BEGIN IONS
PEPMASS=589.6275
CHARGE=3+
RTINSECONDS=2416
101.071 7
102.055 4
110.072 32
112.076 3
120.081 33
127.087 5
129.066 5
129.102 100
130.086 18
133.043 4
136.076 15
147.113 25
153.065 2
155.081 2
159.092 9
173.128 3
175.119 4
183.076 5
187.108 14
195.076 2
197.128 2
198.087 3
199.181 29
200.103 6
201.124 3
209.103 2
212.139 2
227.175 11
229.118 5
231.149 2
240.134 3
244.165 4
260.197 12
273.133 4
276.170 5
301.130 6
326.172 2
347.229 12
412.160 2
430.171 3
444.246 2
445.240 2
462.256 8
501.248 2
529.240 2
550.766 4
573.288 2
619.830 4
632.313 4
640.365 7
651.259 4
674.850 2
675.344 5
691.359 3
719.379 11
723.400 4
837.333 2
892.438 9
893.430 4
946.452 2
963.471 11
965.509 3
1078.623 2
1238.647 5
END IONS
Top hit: FKVEYHAGGSTQN[Deamidated]SIK (prob. 0.98)
PTMs: deamidation on N13
Calculated mass: 1765.8635 Da
Precursor mass error: -1.6 ppm
Protein: Adenosine kinase (ADK, P55263)
Protein positions: 73-88
Organism: Homo sapiens
Observed mass: 1765.861 Da
Order taken from the database: F1-K2, V3-Y5, G8-S10, T11-Q12
Explained peaks: y1 +K 147.113 | y2 +I 260.197 | y3 +S 347.229 | y4 +N[Deamidated] 462.256 | y6 +TQ 691.359 | y9 +GGS 892.438 | y10 +A 963.471 | y11++ +H 550.766 | b2 +FK 276.170 | y1-H2O 129.102 | y1-NH3 130.086 | y4-H2O 444.246 | y5-NH3 573.288 | y10-NH3 946.452 | int(EYH-H2O) 412.160 | int(EYH) 430.171 | int(VEYH) 529.240 | immonium Q 101.071 | immonium E 102.055 | immonium H 110.072 | immonium F 120.081 | immonium Y 136.076

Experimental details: The sample is from Homo sapiens. Proteins were proteolysed with trypsin. Frag. method: HCD.